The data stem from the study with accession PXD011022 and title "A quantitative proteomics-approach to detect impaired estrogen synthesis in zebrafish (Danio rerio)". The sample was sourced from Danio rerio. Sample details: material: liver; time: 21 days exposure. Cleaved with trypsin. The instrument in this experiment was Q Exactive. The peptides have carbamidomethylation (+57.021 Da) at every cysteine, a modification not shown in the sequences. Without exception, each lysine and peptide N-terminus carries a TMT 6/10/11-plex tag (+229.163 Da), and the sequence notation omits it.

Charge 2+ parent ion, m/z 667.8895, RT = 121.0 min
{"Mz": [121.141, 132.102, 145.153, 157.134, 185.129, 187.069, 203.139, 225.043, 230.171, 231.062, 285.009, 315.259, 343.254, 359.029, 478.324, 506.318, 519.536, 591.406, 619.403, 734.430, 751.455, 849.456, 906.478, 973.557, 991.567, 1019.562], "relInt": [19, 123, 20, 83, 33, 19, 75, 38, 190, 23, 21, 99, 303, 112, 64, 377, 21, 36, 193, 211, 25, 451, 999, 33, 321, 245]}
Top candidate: IYIDDGLLAL - almost certain
Chemical formula: C60[13C]4H104N11[15N]O18
Explained intensity: 91%
Cleavages seen: 9 of 9
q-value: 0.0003
Source protein: Pyruvate kinase (pklr, Q7SXK3)
Residues: 180-189
Observed mass: 1333.764 Da
Termini: one end was not made by the enzyme
Order taken from the database: none
Peak assignments:
132.10	y1
203.14	y2
343.25	b1
506.32	b2
619.40	b3
734.43	b4
849.46	b5
906.48	b6
1019.56	b7
185.13	y2-H2O
315.26	a1
478.32	a2
591.41	a3
991.57	a7
231.06	int. DD
230.17	cleaved tag